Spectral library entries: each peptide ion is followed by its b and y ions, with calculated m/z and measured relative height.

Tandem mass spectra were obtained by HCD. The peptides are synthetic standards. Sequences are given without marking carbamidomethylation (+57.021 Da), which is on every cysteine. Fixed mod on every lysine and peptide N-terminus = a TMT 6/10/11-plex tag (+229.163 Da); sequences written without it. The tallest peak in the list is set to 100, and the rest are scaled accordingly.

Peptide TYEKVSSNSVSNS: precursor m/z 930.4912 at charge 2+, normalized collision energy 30
220.093 3 = y_2
307.125 4 = y_3
331.218 13 = b_1
406.193 1 = y_4
493.225 1 = y_5
494.281 4 = b_2
583.845 12 = b_6++
623.324 10 = b_3
627.361 11 = b_7++
684.382 30 = b_8++
694.300 1 = y_7
727.898 76 = b_9++
777.432 100 = b_10++
781.332 1 = y_8
820.948 66 = b_11++
877.970 62 = b_12++
880.401 2 = y_9
980.582 12 = b_4
1079.650 13 = b_5
1166.682 7 = b_6
1237.659 6 = y_10
1253.714 6 = b_7
1366.701 3 = y_11
1367.757 7 = b_8
1454.789 4 = b_9
1529.765 4 = y_12
1553.858 3 = b_10

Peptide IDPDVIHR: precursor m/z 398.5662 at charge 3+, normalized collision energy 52
156.593 10 = y_2++
175.119 100 = y_1
312.178 25 = y_2
343.254 34 = b_1
425.262 10 = y_3
458.281 74 = b_2
524.330 3 = y_4
555.334 2 = b_3
639.357 1 = y_5
670.361 6 = b_4

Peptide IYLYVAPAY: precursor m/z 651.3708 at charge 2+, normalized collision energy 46
182.081 12 = y_1
253.118 11 = y_2
343.254 52 = b_1
350.171 9 = y_3
506.318 92 = b_2
619.402 100 = b_3
782.465 51 = b_4
881.533 8 = b_5
952.570 1 = b_6

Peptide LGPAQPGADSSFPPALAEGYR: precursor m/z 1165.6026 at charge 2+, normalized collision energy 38
175.119 24 = y_1
343.254 68 = b_1
395.204 46 = y_3
400.276 51 = b_2
497.328 7 = b_3
524.246 6 = y_4
568.366 50 = b_4
595.283 10 = y_5
696.424 100 = b_5
708.367 11 = y_6
779.405 4 = y_7
850.498 6 = b_7
876.457 12 = y_8
973.510 73 = y_9
1036.562 17 = b_9
1120.579 10 = y_10
1207.611 8 = y_11
1210.627 10 = b_11
1294.643 55 = y_12
1357.695 9 = b_12
1409.670 6 = y_13
1480.707 4 = y_14
1634.781 33 = y_16

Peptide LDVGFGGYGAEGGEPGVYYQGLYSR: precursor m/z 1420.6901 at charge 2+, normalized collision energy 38
175.119 8 = y_1
262.151 4 = y_2
343.254 21 = b_1
425.214 5 = y_3
458.281 100 = b_2
557.350 23 = b_3
595.320 13 = y_5
614.371 27 = b_4
723.378 8 = y_6
761.440 17 = b_5
818.461 12 = b_6
875.482 15 = b_7
886.442 12 = y_7
1038.546 10 = b_8
1049.505 13 = y_8
1095.567 9 = b_9
1148.573 2 = y_9
1166.604 7 = b_10
1295.647 8 = b_11
1302.648 33 = y_11
1409.690 3 = b_13
1538.732 9 = b_14
1545.733 7 = y_14
1674.776 3 = y_15

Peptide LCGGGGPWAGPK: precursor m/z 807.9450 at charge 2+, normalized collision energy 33
343.254 36 = b_1
376.276 26 = y_1
473.328 60 = y_2
503.285 21 = b_2
530.350 100 = y_3
560.306 13 = b_3
601.387 42 = y_4
617.328 8 = b_4
674.349 13 = b_5
731.371 33 = b_6
787.466 8 = y_5
884.519 19 = y_6
941.541 9 = y_7
998.562 8 = y_8
1014.503 29 = b_8
1055.583 10 = y_9
1085.540 37 = b_9
1112.605 16 = y_10
1142.561 21 = b_10
1272.636 21 = y_11

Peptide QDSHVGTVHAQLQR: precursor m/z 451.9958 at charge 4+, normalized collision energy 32
175.119 18 = y_1
303.178 11 = y_2
308.182 2 = y_5++
349.177 56 = b_4++
358.229 9 = b_1
376.712 52 = y_6++
397.542 18 = b_9+++
398.711 19 = b_5++
415.899 13 = y_11+++
416.262 33 = y_3
421.221 3 = b_10+++
426.246 10 = y_7++
427.222 16 = b_6++
444.909 25 = y_12+++
463.907 7 = b_11+++
473.256 91 = b_2
476.770 4 = y_8++
477.746 31 = b_7++
505.281 57 = y_9++
527.280 31 = b_8++
544.320 52 = y_4
554.815 47 = y_10++
560.288 60 = b_3
595.809 9 = b_9++
615.357 100 = y_5
623.344 3 = y_11++
631.328 3 = b_10++
695.357 2 = b_11++
697.347 22 = b_4
724.374 1 = y_13++
752.416 33 = y_6
796.415 2 = b_5
851.485 3 = y_7
952.532 1 = y_8
954.484 2 = b_7
1009.554 4 = y_9
1053.553 2 = b_8

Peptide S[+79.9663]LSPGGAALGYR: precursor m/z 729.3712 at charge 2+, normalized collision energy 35
175.119 60 = y_1
338.182 4 = y_2
395.204 16 = y_3
397.169 32 = b_1
431.233 11 = y_9++
474.749 2 = y_10++
508.288 10 = y_4
531.291 2 = y_11++
597.285 5 = b_3
650.362 5 = y_6
707.383 7 = y_7
764.405 14 = y_8
808.380 5 = b_6
861.458 100 = y_9
879.417 7 = b_7
948.490 43 = y_10
950.455 9 = b_8
1061.574 34 = y_11
1283.623 3 = b_11

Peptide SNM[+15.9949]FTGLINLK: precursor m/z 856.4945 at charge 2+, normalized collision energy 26
317.202 30 = b_1
376.276 100 = y_1
431.245 26 = b_2
489.360 38 = y_2
578.281 18 = b_3
603.403 83 = y_3
716.487 39 = y_4
725.349 19 = b_4
826.397 23 = b_5
829.571 12 = y_5
883.418 12 = b_6
886.592 61 = y_6
987.640 40 = y_7
996.502 30 = b_7
1109.586 33 = b_8
1134.708 26 = y_8
1223.629 23 = b_9
1281.744 7 = y_9
1336.713 27 = b_10
1395.787 9 = y_10

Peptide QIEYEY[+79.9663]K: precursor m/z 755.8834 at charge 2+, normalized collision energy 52
358.229 100 = b_1
376.276 12 = y_1
471.313 18 = b_2
600.355 18 = b_3
619.305 3 = y_2
763.419 2 = b_4